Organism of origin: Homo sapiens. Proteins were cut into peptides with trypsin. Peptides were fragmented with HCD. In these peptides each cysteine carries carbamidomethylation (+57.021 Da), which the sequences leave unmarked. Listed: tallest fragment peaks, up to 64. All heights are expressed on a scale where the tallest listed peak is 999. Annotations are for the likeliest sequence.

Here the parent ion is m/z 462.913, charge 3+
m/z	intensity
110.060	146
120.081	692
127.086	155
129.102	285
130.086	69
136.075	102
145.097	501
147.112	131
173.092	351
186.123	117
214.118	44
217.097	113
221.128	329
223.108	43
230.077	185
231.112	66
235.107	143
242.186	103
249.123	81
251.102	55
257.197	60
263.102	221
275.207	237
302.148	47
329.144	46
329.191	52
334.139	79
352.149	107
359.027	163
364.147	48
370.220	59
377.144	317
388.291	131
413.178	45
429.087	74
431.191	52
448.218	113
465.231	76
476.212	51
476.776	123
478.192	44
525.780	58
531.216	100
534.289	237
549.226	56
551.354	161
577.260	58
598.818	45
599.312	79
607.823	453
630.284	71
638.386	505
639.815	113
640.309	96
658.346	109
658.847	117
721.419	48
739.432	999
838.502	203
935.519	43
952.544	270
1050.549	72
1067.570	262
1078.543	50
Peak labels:
147.112	y1
275.207	y2
388.291	y3
551.354	y4
638.386	y5
739.432	y6
370.220	y6²⁺
838.502	y7
952.544	y8
476.776	y8²⁺
1067.570	y9
534.289	y9²⁺
607.823	y10²⁺
658.346	y11²⁺
173.092	b2
549.226	b5
129.102	y1-H2O
130.086	y1-NH3
257.197	y2-H2O
721.419	y6-H2O
935.519	y8-NH3
1050.549	y9-NH3
525.780	y9-NH3²⁺
598.818	y10-H2O²⁺
599.312	y10-NH3²⁺
302.148	b3-H2O
531.216	b5-H2O
630.284	b6-H2O
145.097	a2
186.123	int NV-CO
214.118	int NV
221.128	int TF-CO
223.108	int SY-CO
230.077	int DN
231.112	int TF-H2O
235.107	int FD-CO
242.186	int LK
249.123	int TF
251.102	int SY
263.102	int FD
329.144	int DNV
334.139	int TSY-H2O
352.149	int TSY
364.147	int TFD
377.144	int FDN
465.231	int TSYL
476.212	int FDNV
478.192	int TFDN
120.081	F immonium
136.075	Y immonium
658.847	y11²⁺ iso1
Candidate: ATFDNVTSYLKK - 0.99
Monoisotopic mass: 1385.7191 Da